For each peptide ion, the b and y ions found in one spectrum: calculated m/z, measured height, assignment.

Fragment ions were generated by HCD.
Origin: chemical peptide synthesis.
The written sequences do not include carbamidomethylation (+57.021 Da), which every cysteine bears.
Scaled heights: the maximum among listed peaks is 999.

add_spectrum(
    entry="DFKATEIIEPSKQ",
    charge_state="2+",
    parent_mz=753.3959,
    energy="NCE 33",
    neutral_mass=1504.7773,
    mz_values=[147.076,263.103,275.171,362.203,391.198,459.256,462.235,563.282,588.299,622.348,692.325,695.882,701.383,805.409,814.467,918.493,943.509,1044.557,1047.536,1115.594,1243.689],
    intensity_values=[170,40,260,90,70,999,280,70,160,130,100,60,110,120,70,60,70,130,70,160,20],
    label=["y1+","b2+","y2+","y3+","b3+","y4+","b4+","b5+","y5+","y11++","b6+","y12++","y6+","b7+","y7+","b8+","y8+","y9+","b9+","y10+","y11+"]
)

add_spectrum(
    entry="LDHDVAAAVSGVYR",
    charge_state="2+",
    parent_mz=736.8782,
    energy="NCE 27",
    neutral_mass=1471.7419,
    mz_values=[175.119,229.118,338.182,366.177,481.204,494.272,580.273,581.304,622.823,651.310,722.347,751.410,793.384,822.447,892.452,893.484,979.484,992.552,1107.579,1135.574,1244.638,1298.638],
    intensity_values=[50,20,60,250,500,80,519,290,939,290,220,380,140,539,90,999,30,370,420,10,20,20],
    label=["y1+","b2+","y2+","b3+","b4+","y4+","b5+","y5+","y12++","b6+","b7+","y7+","b8+","y8+","b9+","y9+","b10+","y10+","y11+","b12+","y12+","b13+"]
)

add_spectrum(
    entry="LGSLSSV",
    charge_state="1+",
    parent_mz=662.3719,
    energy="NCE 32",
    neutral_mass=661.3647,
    mz_values=[118.086,171.113,205.118,258.145,292.150,371.229,458.261,545.293],
    intensity_values=[70,220,569,999,569,849,330,130],
    label=["y1+","b2+","y2+","b3+","y3+","b4+","b5+","b6+"]
)

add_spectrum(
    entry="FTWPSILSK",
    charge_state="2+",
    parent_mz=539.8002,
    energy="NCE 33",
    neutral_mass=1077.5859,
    mz_values=[147.113,234.145,249.123,322.703,347.229,415.742,460.313,547.345,644.398,830.477,931.525],
    intensity_values=[150,70,190,40,160,50,60,110,999,380,90],
    label=["y1+","y2+","b2+","y6++","y3+","y7++","y4+","y5+","y6+","y7+","y8+"]
)

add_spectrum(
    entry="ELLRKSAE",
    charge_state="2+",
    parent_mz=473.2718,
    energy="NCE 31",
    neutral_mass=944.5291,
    mz_values=[148.060,219.098,399.745,408.751,590.326,640.414,703.410,798.483],
    intensity_values=[659,270,350,360,280,280,999,220],
    label=["y1+","y2+","b7++","y7++","y5+","b5+","y6+","b7+"]
)